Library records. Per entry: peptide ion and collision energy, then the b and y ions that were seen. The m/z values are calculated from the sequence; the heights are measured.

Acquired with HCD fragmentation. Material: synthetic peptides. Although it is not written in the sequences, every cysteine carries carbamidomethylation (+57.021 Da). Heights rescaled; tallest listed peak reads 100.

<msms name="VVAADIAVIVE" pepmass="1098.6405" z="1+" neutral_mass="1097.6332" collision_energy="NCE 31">
<mass_to_charge>199.144 247.129 270.181 341.218 456.245 569.329 640.366 739.435 852.519</mass_to_charge>
<relInt>8 5 16 6 34 46 100 36 7</relInt>
<ann>"b2" "y2" "b3" "b4" "b5" "b6" "b7" "b8" "b9"</ann>
</msms>

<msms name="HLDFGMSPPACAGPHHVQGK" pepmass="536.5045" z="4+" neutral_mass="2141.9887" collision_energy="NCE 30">
<mass_to_charge>147.113 204.134 251.150 284.664 332.193 366.177 394.673 420.208 431.261 452.559 465.749 513.246 527.245 545.764 568.320 570.267 581.283 629.809 678.336 701.308 721.852 788.340 802.432 859.453 930.490 1090.521 1161.558 1258.611</mass_to_charge>
<relInt>4 6 10 1 8 5 7 21 5 67 1 8 2 9 8 42 14 100 69 35 12 23 4 8 4 3 1 2</relInt>
<ann>"y1" "y2" "b2" "y5^2" "y3" "b3" "b7^2" "y12^3" "y4" "y13^3" "y9^2" "b4" "b10^2" "y10^2" "y5" "b5" "y11^2" "y12^2" "y13^2" "b6" "y14^2" "b7" "y7" "y8" "y9" "y10" "y11" "y12"</ann>
</msms>

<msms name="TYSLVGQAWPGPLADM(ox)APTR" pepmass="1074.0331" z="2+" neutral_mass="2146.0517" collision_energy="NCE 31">
<mass_to_charge>175.119 265.118 352.150 373.219 444.257 465.234 564.303 571.287 591.292 621.324 664.327 706.319 749.383 777.356 820.420 890.440 987.493 1006.499 1044.514 1141.567 1327.646 1398.683 1583.763 1682.832</mass_to_charge>
<relInt>3 10 14 9 4 6 6 5 17 4 3 4 2 4 7 2 5 2 12 100 20 11 13 2</relInt>
<ann>"y1" "b2" "b3" "y3" "y4" "b4" "b5" "y11^2" "y5" "b6" "y12^2" "y6" "b7" "y7" "b8" "y8" "y9" "b9" "y10" "y11" "y12" "y13" "y15" "y16"</ann>
</msms>

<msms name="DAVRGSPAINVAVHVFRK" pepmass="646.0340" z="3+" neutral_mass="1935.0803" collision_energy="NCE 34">
<mass_to_charge>147.113 187.071 286.140 293.651 303.214 342.177 343.708 377.696 393.243 428.761 434.238 450.282 478.295 491.259 535.317 540.793 549.351 576.312 591.859 686.410 754.384 785.478 856.515 867.468 955.584 981.511 1069.626 1080.580 1151.617 1250.685</mass_to_charge>
<relInt>45 7 4 3 3 7 28 15 11 8 14 19 7 30 5 16 26 5 4 54 100 41 51 45 14 50 15 9 11 8</relInt>
<ann>"y1" "b2" "b3" "b6^2" "y2" "b7^2" "y5^2" "b8^2" "y6^2" "y7^2" "b9^2" "y3" "y8^2" "b10^2" "y9^2" "b11^2" "y4" "b12^2" "y10^2" "y5" "b8" "y6" "y7" "b9" "y8" "b10" "y9" "b11" "b12" "b13"</ann>
</msms>

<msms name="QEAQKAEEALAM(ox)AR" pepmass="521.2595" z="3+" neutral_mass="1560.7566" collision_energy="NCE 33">
<mass_to_charge>175.119 232.618 246.156 258.108 289.160 324.679 329.146 393.191 457.204 464.229 493.233 553.287 577.313 617.316 648.350 652.835 717.356 777.392 906.435 977.472 985.458 1105.567</mass_to_charge>
<relInt>11 5 10 7 9 2 7 24 4 100 3 13 58 2 38 13 4 18 12 11 1 2</relInt>
<ann>"y1" "y4^2" "y2" "b2" "y5^2" "y6^2" "b3" "y3" "b4" "y4" "b9^2" "y10^2" "y5" "y11^2" "y6" "y12^2" "y13^2" "y7" "y8" "y9" "b9" "y10"</ann>
</msms>

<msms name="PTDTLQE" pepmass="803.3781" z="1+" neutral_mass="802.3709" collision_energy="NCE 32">
<mass_to_charge>199.108 276.119 314.135 415.182 528.266 656.325</mass_to_charge>
<relInt>27 22 83 100 37 21</relInt>
<ann>"b2" "y2" "b3" "b4" "b5" "b6"</ann>
</msms>

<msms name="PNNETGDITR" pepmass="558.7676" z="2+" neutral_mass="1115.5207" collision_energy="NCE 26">
<mass_to_charge>175.119 212.103 276.167 326.146 389.251 453.220 455.188 504.278 510.241 556.236 561.299 662.347 728.285 791.389 905.432 1019.475</mass_to_charge>
<relInt>8 71 10 22 27 1 32 6 5 9 47 86 11 33 100 62</relInt>
<ann>"y1" "b2" "y2" "b3" "y3" "y8^2" "b4" "y4" "y9^2" "b5" "y5" "y6" "b7" "y7" "y8" "y9"</ann>
</msms>

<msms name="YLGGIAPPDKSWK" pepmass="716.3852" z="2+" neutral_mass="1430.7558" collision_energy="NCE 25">
<mass_to_charge>147.113 277.155 333.192 334.176 391.198 420.224 429.229 464.748 504.282 548.319 549.801 550.293 575.319 578.311 634.854 760.399 857.452 884.451 928.489 1041.573 1098.594 1099.578 1155.616 1285.658</mass_to_charge>
<relInt>6 20 3 5 20 4 3 3 17 13 5 3 23 43 16 7 100 3 71 7 6 6 40 4</relInt>
<ann>"y1" "b2" "y2" "b3" "b4" "y3" "y7^2" "y8^2" "b5" "y4" "y10^2" "b11^2" "b6" "y11^2" "y12^2" "y6" "y7" "b9" "y8" "y9" "y10" "b11" "y11" "b12"</ann>
</msms>

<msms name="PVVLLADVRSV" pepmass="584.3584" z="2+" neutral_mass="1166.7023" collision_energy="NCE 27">
<mass_to_charge>118.086 197.128 205.118 296.197 361.219 409.281 460.288 482.303 486.298 522.365 525.819 575.315 593.402 646.352 708.429 759.436 872.520 971.588 1070.657</mass_to_charge>
<relInt>2 100 2 90 6 55 43 8 2 22 4 23 7 68 7 62 55 68 7</relInt>
<ann>"y1" "b2" "y2" "b3" "y3" "b4" "y4" "b9^2" "y9^2" "b5" "b10^2" "y5" "b6" "y6" "b7" "y7" "y8" "y9" "y10"</ann>
</msms>

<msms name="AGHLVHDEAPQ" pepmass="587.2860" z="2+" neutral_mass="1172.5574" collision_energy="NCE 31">
<mass_to_charge>147.076 244.129 266.125 315.166 365.685 379.209 430.206 465.725 478.277 514.251 523.257 615.336 696.295 730.363 859.406 908.447 930.443</mass_to_charge>
<relInt>8 100 8 6 4 6 7 18 10 9 2 5 2 6 18 2 55</relInt>
<ann>"y1" "y2" "b3" "y3" "b7^2" "b4" "b8^2" "b9^2" "b5" "b10^2" "y9^2" "b6" "y6" "b7" "b8" "y8" "b9"</ann>
</msms>

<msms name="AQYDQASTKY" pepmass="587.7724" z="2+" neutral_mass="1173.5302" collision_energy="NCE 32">
<mass_to_charge>182.081 200.103 310.176 363.166 411.224 478.193 488.225 498.256 552.254 569.293 606.252 677.289 697.352 812.378 975.442 1103.500</mass_to_charge>
<relInt>7 93 24 5 13 15 1 25 1 20 2 2 17 36 100 1</relInt>
<ann>"y1" "b2" "y2" "b3" "y3" "b4" "y8^2" "y4" "y9^2" "y5" "b5" "b6" "y6" "y7" "y8" "y9"</ann>
</msms>

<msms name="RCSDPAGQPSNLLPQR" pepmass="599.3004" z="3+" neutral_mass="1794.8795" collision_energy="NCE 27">
<mass_to_charge>175.119 200.619 260.103 303.178 308.629 344.148 372.658 400.230 436.688 462.767 485.214 513.314 519.198 585.751 616.251 626.398 639.352 642.294 687.288 698.836 740.441 744.309 827.473 872.368 924.526 1109.606 1170.496 1283.580 1396.664</mass_to_charge>
<relInt>6 5 2 2 32 18 22 63 15 78 2 31 41 4 13 14 2 24 52 2 18 26 17 82 100 1 2 2 1</relInt>
<ann>"y1" "y3^2" "b4^2" "y2" "b5^2" "b6^2" "b7^2" "y3" "b8^2" "y8^2" "b9^2" "y4" "b4" "b11^2" "b5" "y5" "y12^2" "b12^2" "b6" "b13^2" "y6" "b7" "y7" "b8" "y8" "y10" "b11" "b12" "b13"</ann>
</msms>